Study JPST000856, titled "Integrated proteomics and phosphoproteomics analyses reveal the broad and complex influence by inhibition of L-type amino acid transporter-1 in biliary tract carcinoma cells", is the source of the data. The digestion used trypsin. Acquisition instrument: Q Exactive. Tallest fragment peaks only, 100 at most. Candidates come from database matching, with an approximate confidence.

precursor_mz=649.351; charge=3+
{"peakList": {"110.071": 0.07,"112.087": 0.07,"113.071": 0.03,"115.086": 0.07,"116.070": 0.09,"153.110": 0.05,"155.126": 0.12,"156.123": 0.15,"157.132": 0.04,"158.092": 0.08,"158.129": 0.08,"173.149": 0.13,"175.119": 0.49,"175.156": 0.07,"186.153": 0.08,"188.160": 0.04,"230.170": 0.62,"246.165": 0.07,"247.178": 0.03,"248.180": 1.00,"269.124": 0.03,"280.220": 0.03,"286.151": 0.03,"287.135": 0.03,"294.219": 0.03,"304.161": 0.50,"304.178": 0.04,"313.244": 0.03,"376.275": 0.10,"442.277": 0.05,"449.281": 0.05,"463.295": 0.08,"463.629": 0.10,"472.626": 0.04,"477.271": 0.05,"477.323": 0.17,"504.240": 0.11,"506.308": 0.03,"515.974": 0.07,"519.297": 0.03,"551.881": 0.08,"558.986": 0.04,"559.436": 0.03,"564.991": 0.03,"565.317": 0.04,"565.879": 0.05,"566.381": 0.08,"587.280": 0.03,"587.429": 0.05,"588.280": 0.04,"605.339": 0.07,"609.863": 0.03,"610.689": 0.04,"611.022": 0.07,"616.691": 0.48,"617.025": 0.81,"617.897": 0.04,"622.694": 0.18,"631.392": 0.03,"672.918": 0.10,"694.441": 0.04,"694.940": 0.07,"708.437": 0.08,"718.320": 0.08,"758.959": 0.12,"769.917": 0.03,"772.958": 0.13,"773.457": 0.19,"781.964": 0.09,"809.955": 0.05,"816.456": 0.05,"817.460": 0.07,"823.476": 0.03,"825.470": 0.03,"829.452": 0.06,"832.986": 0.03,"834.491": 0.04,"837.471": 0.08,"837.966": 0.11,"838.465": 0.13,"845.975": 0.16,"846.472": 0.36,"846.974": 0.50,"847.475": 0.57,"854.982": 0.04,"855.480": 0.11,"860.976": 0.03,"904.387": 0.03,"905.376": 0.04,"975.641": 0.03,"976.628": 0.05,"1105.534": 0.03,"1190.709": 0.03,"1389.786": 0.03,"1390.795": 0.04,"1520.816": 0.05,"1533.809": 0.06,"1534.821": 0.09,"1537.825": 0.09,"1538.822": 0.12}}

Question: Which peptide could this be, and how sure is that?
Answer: [TMT6plex]-K[TMT6plex]K[TMT6plex]GEMT[Phospho]AEER (almost certain, 99%)

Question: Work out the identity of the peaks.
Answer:
112.087: immonium R-NH3
158.092: y1-NH3
175.119: y1
230.170: whole tag
286.151: y2-H2O
287.135: y2-NH3
294.219: b1++
304.161: y2
504.240: y4
559.436: a1
565.879: b4++
587.280: y5-H3PO4
587.429: b1
616.691: precursor-H3PO4+++
617.025: precursor-H3PO4+++ M+1
631.392: b5++
672.918: b6-H3PO4++
708.437: b7-H3PO4++
718.320: y6-H3PO4
772.958: b8-H3PO4++
773.457: b8-H3PO4++ M+1
837.471: b9-H3PO4++
837.966: b9-H3PO4++ M+1
838.465: b9-H3PO4++ M+2
904.387: y8-H3PO4